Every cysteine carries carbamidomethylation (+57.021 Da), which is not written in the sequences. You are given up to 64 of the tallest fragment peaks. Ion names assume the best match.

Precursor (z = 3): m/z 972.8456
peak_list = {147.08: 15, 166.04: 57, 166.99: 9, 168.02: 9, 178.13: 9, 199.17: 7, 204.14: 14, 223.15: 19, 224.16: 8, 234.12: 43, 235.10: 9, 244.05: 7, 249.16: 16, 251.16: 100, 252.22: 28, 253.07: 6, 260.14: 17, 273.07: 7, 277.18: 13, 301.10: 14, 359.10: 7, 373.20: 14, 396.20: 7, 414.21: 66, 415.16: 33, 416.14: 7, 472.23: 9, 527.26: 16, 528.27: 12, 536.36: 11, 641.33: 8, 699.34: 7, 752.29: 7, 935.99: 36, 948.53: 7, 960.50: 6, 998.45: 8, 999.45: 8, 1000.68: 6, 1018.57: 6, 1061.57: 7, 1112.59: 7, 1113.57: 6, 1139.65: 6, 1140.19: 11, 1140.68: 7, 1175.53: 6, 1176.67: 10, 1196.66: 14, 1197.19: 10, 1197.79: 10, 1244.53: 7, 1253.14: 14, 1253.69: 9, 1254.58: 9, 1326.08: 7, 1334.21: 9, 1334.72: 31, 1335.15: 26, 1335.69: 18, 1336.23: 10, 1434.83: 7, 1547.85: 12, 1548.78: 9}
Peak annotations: y1+ (147.08), y2+ (260.14), y3+ (373.20), y4+ (536.36), y5+ (699.34), y9+ (1175.53), y15++ (960.50), b2+ (251.16), b3+ (414.21), b4+ (527.26), b8+ (998.45), b3-H2O+ (396.20), a2+ (223.15)
Candidate sequences:
1. IHYLLNEDIMKNEKDLTFYYLIK (prob. 90%)
Molecular formula: C137H210N30O38S
Precursor mass error: +0.2 ppm
Explained intensity: 31%
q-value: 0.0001
Precursor neutral mass: 2915.515 Da

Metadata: The sample under study is from Mus musculus. enzyme=trypsin. Expect fragment mass errors of up to 0.5 m/z.